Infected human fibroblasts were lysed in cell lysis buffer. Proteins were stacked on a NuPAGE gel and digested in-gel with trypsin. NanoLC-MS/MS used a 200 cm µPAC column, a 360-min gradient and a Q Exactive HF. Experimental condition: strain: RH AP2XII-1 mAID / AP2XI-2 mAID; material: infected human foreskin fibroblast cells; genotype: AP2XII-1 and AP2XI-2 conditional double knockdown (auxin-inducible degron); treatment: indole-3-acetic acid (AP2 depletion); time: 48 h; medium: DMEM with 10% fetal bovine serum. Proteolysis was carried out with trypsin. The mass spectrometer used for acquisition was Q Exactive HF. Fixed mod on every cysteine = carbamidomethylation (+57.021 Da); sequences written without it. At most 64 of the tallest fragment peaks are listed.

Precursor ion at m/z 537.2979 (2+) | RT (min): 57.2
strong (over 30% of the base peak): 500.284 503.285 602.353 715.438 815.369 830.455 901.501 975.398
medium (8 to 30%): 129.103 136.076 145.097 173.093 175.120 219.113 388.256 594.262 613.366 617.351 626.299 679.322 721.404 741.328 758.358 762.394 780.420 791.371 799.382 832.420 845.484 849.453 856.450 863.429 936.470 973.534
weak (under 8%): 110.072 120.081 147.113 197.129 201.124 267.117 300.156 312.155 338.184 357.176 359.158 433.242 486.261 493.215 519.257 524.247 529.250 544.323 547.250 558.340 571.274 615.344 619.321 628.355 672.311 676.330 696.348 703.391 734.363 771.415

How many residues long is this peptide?
Peptide length = 11 residues.

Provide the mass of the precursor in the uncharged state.
Evaluating 2 × (m/z − 1.00728) gives 1072.581 Da.

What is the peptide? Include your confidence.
{"TAADIVN[Deamidated]GALK": "near certain, 99%"}

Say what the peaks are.
y9 at 901.501 | y8 at 830.455 | y5 at 503.285 | y6 at 602.353 | y7 at 715.438 | y4 at 388.256 | b2 at 173.093 | a2 at 145.097 | y1-H2O at 129.103 | b4 at 359.158 | y5-NH3 at 486.261 | y1 at 147.113 | internal ADI at 300.156 | internal N[Deamidated]GAL at 357.176

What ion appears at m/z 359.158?
The signal at m/z 359.158 corresponds to b4, namely the first 4 residues (TAAD), charge 1+.